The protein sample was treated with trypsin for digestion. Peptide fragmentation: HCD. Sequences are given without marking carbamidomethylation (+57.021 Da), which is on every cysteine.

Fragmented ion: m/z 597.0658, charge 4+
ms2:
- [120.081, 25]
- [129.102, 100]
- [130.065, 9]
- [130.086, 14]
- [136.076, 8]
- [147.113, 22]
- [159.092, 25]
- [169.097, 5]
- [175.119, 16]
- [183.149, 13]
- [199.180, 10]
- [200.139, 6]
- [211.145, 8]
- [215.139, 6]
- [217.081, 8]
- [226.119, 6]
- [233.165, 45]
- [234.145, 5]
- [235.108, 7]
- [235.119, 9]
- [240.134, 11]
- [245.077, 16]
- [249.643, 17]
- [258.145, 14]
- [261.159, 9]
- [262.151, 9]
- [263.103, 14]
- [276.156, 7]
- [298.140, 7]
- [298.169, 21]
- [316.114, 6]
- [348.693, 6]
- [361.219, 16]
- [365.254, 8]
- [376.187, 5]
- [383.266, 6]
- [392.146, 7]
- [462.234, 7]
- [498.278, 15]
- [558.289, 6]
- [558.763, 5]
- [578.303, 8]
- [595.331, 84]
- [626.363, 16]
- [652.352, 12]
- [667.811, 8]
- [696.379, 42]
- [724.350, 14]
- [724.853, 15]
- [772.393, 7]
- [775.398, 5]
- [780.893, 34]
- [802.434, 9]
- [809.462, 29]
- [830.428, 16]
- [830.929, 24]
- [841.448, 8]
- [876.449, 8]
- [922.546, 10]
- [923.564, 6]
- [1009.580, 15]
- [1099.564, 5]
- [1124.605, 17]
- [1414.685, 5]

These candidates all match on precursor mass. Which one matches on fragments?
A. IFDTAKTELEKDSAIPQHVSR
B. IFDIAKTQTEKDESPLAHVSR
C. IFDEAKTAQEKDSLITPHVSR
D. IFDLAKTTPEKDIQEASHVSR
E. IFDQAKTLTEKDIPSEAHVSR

The answer is C.

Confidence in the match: 99%
Peaks accounted for:
120.081 imm F
175.119 y1
200.139 int. AK
215.139 int. IT
217.081 int. DE-CO
233.165 a2
235.108 int. FD-CO
235.119 int. PH
240.134 int. EK-H2O
245.077 int. DE
249.643 y4²⁺
258.145 int. EK
261.159 b2
262.151 y2
263.103 int. FD
298.169 y5²⁺
316.114 int. DEA
348.693 y6²⁺
361.219 y3
376.187 b3
392.146 int. FDE
498.278 y4
558.763 b10-NH3²⁺
578.303 y5-NH3
595.331 y5
696.379 y6
809.462 y7
841.448 y15²⁺
876.449 b8
922.546 y8
1009.580 y9
1124.605 y10